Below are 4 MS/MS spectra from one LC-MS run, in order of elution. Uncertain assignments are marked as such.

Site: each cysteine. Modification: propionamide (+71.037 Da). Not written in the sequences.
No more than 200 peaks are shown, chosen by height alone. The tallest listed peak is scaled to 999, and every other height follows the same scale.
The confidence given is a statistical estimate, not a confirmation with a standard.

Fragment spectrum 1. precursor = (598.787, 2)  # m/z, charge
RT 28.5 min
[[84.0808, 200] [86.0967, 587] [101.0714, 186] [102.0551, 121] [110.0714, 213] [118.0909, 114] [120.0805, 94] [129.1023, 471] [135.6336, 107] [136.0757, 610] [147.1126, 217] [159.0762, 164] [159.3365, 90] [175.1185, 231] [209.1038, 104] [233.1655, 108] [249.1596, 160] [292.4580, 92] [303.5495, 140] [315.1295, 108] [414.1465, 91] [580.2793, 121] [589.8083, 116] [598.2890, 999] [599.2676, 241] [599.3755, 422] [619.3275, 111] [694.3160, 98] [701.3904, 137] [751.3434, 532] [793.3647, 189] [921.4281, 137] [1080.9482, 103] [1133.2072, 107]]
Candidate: no reliable match
Precursor neutral mass: 1195.559 Da

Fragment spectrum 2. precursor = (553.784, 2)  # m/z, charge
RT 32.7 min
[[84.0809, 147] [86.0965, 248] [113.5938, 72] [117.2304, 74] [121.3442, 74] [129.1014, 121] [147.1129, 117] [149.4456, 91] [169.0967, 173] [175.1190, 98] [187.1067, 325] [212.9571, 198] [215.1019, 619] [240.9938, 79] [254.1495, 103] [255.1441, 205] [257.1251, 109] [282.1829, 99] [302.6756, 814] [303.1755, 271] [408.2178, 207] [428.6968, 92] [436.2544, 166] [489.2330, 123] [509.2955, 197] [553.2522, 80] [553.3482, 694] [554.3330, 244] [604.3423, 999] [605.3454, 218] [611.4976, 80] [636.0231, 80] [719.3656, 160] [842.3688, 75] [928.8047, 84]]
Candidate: no confident match
Precursor neutral mass: 1105.553 Da

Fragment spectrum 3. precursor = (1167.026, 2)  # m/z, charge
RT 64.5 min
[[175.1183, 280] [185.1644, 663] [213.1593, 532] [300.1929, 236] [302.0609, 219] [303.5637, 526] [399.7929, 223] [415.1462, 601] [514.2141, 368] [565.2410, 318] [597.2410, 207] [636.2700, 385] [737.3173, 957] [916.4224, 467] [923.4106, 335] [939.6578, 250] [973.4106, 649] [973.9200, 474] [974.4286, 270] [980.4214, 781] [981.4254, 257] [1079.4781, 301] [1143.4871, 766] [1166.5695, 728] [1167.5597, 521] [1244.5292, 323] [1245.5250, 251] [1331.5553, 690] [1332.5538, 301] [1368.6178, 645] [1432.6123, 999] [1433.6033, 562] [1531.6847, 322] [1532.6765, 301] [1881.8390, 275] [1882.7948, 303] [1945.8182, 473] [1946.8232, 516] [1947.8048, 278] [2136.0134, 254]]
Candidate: unassigned
Precursor neutral mass: 2332.037 Da

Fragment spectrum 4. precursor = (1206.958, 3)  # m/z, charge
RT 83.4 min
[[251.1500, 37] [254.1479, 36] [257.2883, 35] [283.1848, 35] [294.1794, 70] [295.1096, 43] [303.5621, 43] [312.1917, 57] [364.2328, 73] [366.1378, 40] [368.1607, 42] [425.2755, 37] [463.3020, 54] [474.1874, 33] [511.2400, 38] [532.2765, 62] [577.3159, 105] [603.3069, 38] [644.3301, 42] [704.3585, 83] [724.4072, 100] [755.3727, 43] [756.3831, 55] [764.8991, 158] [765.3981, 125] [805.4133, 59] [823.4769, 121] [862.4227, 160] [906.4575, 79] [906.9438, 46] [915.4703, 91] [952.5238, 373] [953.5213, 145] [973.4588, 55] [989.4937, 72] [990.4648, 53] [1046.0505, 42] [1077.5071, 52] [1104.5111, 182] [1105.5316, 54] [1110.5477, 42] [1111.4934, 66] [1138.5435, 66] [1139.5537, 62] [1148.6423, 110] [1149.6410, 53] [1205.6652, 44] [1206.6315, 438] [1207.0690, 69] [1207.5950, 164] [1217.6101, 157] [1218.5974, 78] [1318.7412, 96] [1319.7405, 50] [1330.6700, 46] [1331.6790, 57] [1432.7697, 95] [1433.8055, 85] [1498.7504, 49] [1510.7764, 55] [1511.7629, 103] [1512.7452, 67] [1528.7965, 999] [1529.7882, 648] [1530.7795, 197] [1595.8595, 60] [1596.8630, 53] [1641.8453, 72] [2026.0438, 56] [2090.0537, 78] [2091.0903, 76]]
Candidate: unidentified
Precursor neutral mass: 3617.852 Da
Some peaks fit a peptide that may have been co-isolated: LHLVNFVEPVGLNYSM(+15.99)FIPTLLNQGTTAQQEK [z=3] - b2+ 251.1500, b3+ 364.2328, b4+ 463.3020, y4+ 532.2765, y5+ 603.3069, y6+ 704.3585, b7+ 823.4769, y8+ 862.4227, b8+ 952.5238, b10+ 1148.6423, b11+ 1205.6652, y11+ 1217.6101, y14+ 1528.7965, b14+ 1595.8595

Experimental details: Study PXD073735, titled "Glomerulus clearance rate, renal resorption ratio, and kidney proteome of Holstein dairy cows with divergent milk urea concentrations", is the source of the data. The sample material stems from Bos taurus. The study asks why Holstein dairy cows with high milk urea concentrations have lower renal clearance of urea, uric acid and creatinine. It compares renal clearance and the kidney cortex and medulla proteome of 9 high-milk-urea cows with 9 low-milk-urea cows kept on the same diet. Experimental condition: strain: German Holstein; material: kidney cortex and medulla; medium: total mixed ration, 15% crude protein. The protease used was trypsin. The mass spectrometer was Q Exactive HF.